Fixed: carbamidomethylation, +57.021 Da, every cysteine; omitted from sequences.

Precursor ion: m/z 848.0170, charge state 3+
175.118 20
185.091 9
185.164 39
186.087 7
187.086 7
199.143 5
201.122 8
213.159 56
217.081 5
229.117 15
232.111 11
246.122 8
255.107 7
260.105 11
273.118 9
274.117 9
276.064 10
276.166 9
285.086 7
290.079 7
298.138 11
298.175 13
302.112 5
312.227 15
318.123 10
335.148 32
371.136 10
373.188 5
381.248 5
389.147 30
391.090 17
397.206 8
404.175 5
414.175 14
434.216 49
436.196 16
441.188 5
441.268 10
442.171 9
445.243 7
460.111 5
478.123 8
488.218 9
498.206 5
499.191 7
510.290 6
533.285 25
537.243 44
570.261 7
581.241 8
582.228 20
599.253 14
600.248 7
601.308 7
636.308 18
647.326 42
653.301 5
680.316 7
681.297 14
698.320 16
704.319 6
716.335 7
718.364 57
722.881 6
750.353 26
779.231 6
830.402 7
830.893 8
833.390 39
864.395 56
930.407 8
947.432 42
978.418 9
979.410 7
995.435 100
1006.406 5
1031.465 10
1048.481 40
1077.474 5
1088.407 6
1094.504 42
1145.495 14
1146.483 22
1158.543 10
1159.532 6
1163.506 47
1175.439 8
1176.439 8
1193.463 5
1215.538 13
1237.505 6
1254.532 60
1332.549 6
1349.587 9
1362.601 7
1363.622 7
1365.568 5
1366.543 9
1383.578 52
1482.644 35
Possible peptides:
  QGSWGTVCDDSWDTNDANVVCR | 99%
Modified residues: only the fixed ones; Theoretical neutral mass: 2541.0285 Da; Matched intensity: 39%; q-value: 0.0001; Protein: Scavenger receptor cysteine-rich domain-containing protein DMBT1 (DMBT1, Q9UGM3); Location: 1011-1032; Species: Homo sapiens; Precursor neutral mass: 2541.029 Da; Cleavage: one end was not made by the enzyme; Order not shown by the fragments: Q1-G2, W4-V7, C8-S11
Interpreted peaks:
* 718.36 = y6
* 434.22 = y3
* 1163.51 = y10
* 947.43 = y8
* 647.33 = y5
* 1048.48 = y9
* 833.39 = y7
* 335.15 = y2
* 389.15 = int(DSW)
* 533.29 = y4
* 1146.48 = y10-NH3
* 175.12 = y1
* 391.09 = int(CDD)
* 698.32 = b7-H2O
* 599.25 = b6-H2O
* 1145.50 = y10-H2O
* 371.14 = int(DSW-H2O)
* 318.12 = y2-NH3
* 442.17 = b4-NH3
* 1349.59 = y11
* 273.12 = b3
* 1176.44 = b11-H2O+i
* 930.41 = y8-NH3
* 1175.44 = b11-H2O
* 478.12 = int(CDDS)
* 716.34 = b7
* 186.09 = b2
* 499.19 = b5-NH3
* 255.11 = b3-H2O
* 1088.41 = b10-H2O
* 1332.55 = y11-NH3
* 498.21 = b5-H2O
* 441.19 = b4-H2O

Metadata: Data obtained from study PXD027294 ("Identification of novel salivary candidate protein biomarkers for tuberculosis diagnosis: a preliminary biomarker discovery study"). Sample: Homo sapiens. Experimental condition: material: saliva. The peptides result from digestion with trypsin. Acquisition: HCD on Q Exactive.